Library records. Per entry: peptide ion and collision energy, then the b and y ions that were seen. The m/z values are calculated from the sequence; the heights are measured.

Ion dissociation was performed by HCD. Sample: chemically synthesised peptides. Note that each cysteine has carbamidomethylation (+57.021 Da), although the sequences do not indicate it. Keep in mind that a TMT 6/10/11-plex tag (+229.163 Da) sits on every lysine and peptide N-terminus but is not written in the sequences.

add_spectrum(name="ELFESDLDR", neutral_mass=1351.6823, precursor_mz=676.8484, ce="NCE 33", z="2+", peaks=[(175.119, 1.00, "y1"), (290.146, 0.04, "y2"), (359.213, 0.46, "b1"), (403.230, 0.70, "y3"), (472.297, 0.20, "b2"), (518.257, 0.01, "y4"), (605.289, 0.14, "y5"), (619.365, 0.15, "b3"), (734.332, 0.04, "y6"), (748.408, 0.14, "b4"), (835.440, 0.03, "b5"), (881.400, 0.06, "y7"), (950.467, 0.31, "b6"), (994.484, 0.10, "y8"), (1063.551, 0.03, "b7"), (1178.578, 0.13, "b8")])

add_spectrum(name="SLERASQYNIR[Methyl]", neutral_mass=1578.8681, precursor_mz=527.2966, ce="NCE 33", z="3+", peaks=[(189.135, 1.00, "y1"), (290.166, 0.03, "y4^2+"), (302.219, 0.12, "y2"), (317.202, 0.13, "b1"), (358.219, 0.42, "b4^2+"), (393.737, 0.08, "b5^2+"), (416.262, 0.20, "y3"), (430.286, 0.30, "b2"), (437.253, 0.06, "b6^2+"), (501.283, 0.30, "b7^2+"), (511.281, 0.45, "y8^2+"), (559.329, 0.42, "b3"), (575.802, 0.03, "y9^2+"), (579.325, 0.49, "y4"), (582.814, 0.21, "b8^2+"), (632.344, 0.13, "y10^2+"), (639.836, 0.95, "b9^2+"), (696.378, 0.32, "b10^2+"), (707.383, 0.19, "y5"), (794.416, 0.25, "y6"), (865.453, 0.18, "y7"), (1278.664, 0.04, "b9")])

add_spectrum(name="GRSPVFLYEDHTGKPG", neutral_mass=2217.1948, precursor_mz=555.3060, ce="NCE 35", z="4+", peaks=[(173.092, 0.17, "y2"), (222.150, 0.06, "b2^2+"), (265.666, 0.05, "b3^2+"), (363.727, 0.03, "b5^2+"), (413.243, 0.04, "y6^2+"), (437.261, 0.05, "b6^2+"), (470.756, 0.02, "y7^2+"), (493.803, 0.12, "b7^2+"), (510.935, 0.13, "b11^3+"), (530.350, 0.05, "y3"), (535.277, 0.07, "y8^2+"), (544.617, 0.06, "b12^3+"), (563.633, 0.04, "y13^3+"), (575.335, 0.12, "b8^2+"), (587.371, 0.33, "y4"), (616.809, 0.03, "y9^2+"), (639.856, 0.19, "b9^2+"), (673.351, 0.04, "y10^2+"), (682.711, 0.07, "b14^3+"), (688.419, 0.29, "y5"), (697.369, 1.00, "b10^2+"), (765.899, 0.04, "b11^2+")])

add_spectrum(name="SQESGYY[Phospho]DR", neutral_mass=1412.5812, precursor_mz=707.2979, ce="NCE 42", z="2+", peaks=[(175.119, 1.00, "y1"), (290.146, 0.09, "y2"), (317.202, 0.29, "b1"), (445.261, 0.19, "b2"), (533.176, 0.06, "y3"), (574.303, 0.28, "b3"), (661.335, 0.19, "b4"), (696.239, 0.05, "y4"), (718.357, 0.37, "b5"), (753.260, 0.12, "y5"), (840.292, 0.20, "y6"), (881.420, 0.21, "b6"), (969.335, 0.04, "y7"), (1124.450, 0.05, "b7"), (1239.477, 0.09, "b8")])

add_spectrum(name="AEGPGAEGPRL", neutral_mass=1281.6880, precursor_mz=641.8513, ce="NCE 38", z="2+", peaks=[(301.207, 0.08, "b1"), (385.256, 0.02, "y3"), (430.250, 0.11, "b2"), (442.277, 0.18, "y4"), (487.271, 0.04, "b3"), (576.304, 0.04, "b10^2+"), (641.346, 0.08, "b5"), (642.357, 1.00, "y6"), (712.383, 0.05, "b6"), (796.431, 0.02, "y8"), (841.425, 0.07, "b7"), (853.453, 0.05, "y9"), (898.447, 0.03, "b8"), (982.495, 0.02, "y10")])